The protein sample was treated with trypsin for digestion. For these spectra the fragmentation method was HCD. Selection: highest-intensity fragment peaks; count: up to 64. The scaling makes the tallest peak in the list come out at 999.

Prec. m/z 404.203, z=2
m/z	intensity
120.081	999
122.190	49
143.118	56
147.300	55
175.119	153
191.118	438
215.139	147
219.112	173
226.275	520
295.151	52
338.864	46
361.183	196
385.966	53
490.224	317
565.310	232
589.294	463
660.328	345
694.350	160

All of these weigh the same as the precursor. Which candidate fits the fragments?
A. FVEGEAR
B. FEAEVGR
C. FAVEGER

Which one? C, FAVEGER. Matched fragment ions of the b and y series: 2 for A, 2 for B and 7 for C.

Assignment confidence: very high
Marked peaks: immonium F at 120.08 | y1 at 175.12 | a2 at 191.12 | b2 at 219.11 | y5++ at 295.15 | y3 at 361.18 | y4 at 490.22 | y5 at 589.29 | y6 at 660.33